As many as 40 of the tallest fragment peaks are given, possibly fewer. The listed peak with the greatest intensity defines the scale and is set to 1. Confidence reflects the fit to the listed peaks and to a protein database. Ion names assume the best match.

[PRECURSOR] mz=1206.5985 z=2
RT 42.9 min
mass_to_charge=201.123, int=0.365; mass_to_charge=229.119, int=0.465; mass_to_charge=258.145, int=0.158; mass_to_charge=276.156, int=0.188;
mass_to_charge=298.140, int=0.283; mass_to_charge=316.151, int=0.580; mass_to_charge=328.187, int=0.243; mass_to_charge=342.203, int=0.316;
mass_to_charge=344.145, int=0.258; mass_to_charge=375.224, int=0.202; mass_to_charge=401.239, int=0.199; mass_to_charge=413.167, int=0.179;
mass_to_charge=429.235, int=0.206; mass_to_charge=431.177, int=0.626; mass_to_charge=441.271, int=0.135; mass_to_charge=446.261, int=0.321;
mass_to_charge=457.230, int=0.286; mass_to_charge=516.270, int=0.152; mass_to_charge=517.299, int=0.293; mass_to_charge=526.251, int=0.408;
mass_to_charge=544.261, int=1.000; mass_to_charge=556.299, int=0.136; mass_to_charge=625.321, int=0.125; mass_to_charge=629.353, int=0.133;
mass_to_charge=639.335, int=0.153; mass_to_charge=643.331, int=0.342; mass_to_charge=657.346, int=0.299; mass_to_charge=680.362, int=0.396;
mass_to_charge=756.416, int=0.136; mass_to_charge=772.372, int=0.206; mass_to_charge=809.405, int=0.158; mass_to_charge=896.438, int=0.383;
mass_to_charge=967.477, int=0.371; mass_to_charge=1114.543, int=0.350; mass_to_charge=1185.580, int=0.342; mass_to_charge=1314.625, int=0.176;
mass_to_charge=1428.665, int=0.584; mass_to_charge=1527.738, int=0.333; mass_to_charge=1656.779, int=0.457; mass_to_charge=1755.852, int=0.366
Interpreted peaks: 276.16: y2 +EK, 375.22: y3 +V, 446.26: y4 +A, 517.30: y5 +A, 680.36: y6 +Y, 809.41: y7 +Q[+0.9840], 896.44: y8 +S, 967.48: y9 +A, 1114.54: y10 +F, 1185.58: y11 +A, 1314.63: y12 +E, 1428.67: y13 +N, 1527.74: y14 +V, 1656.78: y15 +E, 1755.85: y16 +V, 201.12: b2 +LS, 316.15: b3 +D, 429.24: b4 +I, 544.26: b5 +D, 657.35: b6 +I, 756.42: b7 +V, 258.15: y2-H2O, 298.14: b3-H2O, 526.25: b5-H2O, 639.34: b6-H2O, 401.24: a4, 516.27: a5, 629.35: a6, 229.12: internal DI, 328.19: internal DIV, 342.20: internal IDI, 344.15: internal DID, 431.18: internal SDID, 441.27: internal IDIV, 457.23: internal DIDI
Suggested sequence: LSDIDIVEVNEAFASQ[+0.9840]YAAVEK (99%)
Modified residues: deamidation on Q16; Elemental formula: C107H166N24O39; Precursor error: +3.3 ppm; Matched intensity: 92%; Bonds covered: 19 of 21; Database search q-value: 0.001; Species: Trichuris suis; Order not fixed by the main ion series: L1-S2, E21-K22

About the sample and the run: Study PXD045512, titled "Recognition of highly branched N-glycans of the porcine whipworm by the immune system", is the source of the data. organism=Trichuris suis. Proteolysis: trypsin. Spectra from Q Exactive.